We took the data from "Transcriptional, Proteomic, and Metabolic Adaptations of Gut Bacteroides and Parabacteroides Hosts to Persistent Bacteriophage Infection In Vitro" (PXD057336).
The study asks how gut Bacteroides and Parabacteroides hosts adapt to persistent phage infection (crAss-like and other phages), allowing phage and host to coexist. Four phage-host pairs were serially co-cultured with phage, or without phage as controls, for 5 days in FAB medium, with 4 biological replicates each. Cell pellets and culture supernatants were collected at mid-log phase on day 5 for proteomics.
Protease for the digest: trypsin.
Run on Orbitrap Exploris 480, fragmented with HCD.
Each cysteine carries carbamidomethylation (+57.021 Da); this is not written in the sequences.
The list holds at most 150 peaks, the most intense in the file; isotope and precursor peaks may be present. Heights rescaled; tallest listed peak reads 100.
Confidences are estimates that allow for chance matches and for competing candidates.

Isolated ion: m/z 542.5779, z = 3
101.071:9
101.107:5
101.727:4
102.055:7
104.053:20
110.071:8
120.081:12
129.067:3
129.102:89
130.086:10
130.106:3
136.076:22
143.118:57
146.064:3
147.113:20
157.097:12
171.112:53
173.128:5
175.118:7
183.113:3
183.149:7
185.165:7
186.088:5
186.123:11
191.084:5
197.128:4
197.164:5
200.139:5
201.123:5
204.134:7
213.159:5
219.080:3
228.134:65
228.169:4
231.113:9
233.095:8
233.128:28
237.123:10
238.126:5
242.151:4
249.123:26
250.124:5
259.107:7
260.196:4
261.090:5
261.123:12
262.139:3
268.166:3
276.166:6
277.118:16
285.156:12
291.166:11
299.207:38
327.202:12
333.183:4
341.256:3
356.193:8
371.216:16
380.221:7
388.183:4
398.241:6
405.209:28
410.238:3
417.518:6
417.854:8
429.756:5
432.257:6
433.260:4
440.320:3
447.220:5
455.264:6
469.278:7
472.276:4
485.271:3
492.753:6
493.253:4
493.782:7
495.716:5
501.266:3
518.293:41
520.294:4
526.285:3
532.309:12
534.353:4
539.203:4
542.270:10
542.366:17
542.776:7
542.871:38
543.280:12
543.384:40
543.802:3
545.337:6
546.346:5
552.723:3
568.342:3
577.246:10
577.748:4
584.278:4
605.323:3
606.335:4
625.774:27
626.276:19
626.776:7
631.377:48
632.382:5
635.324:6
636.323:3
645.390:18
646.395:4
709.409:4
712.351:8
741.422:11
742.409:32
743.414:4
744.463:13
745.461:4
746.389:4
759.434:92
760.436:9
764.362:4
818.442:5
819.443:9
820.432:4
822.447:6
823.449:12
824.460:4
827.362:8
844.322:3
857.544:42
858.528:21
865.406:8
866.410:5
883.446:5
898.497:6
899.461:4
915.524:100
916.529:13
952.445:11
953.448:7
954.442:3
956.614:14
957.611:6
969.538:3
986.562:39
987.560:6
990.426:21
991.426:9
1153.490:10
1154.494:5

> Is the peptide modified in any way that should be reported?
No, none.

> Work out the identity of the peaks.
y1 147.113
y2 262.139
y4 447.220
y5 584.278
y7 827.362
y8 990.426
y8++ 495.716
y9 1153.490
y9++ 577.246
y10++ 625.774
y10+++ 417.518
b2 277.118
y1-H2O 129.102
y1-NH3 130.086
b2-H2O 259.107
a1 102.055
a2 249.123
imm Q 101.071
imm K 101.107
imm H 110.071
imm F 120.081
imm Y 136.076
y1-H2O isotope 130.106
a2 isotope 250.124
y10+++ isotope 417.854
y9++ isotope 577.748
y10++ isotope 626.276
y10++ 2nd isotope 626.776
y8 isotope 991.426
y9 isotope 1154.494

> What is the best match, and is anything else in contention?
EFVPYYDQHNADK
Confidence: secure, 99%
Next best: -
Another precursor seems to contribute: VAGVQIINSGK/2 at m/z 543.32, with b2 171.112, y2 204.134, b3 228.134, y3 291.166, b4 327.202, y4 405.209, b5 455.264, y5 518.293, b6 568.342, y6 631.377, y7 759.434, y9 915.524, y10 986.562